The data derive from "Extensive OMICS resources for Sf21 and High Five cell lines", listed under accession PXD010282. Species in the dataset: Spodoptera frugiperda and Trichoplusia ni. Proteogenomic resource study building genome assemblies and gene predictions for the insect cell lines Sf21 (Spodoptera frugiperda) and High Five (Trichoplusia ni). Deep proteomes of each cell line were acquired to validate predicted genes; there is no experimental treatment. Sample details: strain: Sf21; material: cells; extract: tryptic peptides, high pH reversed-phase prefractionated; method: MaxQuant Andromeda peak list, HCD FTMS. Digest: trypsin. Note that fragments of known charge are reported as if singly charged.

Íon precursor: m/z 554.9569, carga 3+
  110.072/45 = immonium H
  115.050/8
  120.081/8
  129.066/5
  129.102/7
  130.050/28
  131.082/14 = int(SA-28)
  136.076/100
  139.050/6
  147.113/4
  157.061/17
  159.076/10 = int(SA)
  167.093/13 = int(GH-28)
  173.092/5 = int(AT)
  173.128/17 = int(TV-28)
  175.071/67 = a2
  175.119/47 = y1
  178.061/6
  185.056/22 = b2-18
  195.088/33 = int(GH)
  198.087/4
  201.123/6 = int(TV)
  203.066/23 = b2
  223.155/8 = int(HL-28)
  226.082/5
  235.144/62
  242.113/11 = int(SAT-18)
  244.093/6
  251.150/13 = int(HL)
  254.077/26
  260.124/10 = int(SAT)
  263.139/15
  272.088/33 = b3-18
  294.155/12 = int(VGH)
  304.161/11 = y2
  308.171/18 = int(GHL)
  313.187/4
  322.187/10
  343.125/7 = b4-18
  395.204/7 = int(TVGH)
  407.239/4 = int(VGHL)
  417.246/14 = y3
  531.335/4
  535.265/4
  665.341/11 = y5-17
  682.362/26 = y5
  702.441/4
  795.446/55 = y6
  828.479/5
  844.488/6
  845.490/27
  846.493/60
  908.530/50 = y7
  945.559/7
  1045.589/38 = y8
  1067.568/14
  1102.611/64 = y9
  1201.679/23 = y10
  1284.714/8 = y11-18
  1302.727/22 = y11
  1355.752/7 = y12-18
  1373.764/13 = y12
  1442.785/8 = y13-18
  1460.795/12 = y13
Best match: DSSATVGHLLQHLER
How sure: near certain, 99%
Also possible: none found
Molecular formula: C70H115N23O24
Precursor mass error: +0.2 ppm
Intensity explained: 63%
Bonds covered: 12 of 14
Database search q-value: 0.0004